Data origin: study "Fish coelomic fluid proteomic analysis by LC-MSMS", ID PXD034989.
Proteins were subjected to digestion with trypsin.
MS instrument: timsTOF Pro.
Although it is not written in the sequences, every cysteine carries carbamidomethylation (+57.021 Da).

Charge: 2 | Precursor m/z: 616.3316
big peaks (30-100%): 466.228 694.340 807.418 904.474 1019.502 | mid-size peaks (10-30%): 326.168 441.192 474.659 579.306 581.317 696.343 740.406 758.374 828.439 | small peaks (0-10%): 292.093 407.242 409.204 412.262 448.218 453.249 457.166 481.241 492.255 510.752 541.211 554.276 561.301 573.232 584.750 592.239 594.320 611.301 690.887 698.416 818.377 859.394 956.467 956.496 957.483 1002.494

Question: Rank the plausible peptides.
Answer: VIDPLDIGFDK 0.99

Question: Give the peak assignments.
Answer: y(8) (904.474) | y(9) (1019.502) | y(6) (694.340) | y(4) (466.228) | y(7) (807.418) | y(5) (579.306) | int. IDP (326.168) | y(3) (409.204) | y(5)-H2O (561.301) | y(4)-H2O (448.218)

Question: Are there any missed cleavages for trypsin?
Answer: Missed sites: 0.

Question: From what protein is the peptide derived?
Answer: Collagen type VI alpha 3 chain (LOC109062490, A0A8C2G8I8, Cyprinus carpio), residues 467 to 477 (other genes whose proteins hold it: 4).

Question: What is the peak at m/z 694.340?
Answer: The peak at m/z 694.340 is assigned to y(6), which represents the last 6 residues (DIGFDK), charge 1+.

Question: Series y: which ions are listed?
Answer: y3, y4, y5, y6, y7, y8 and y9.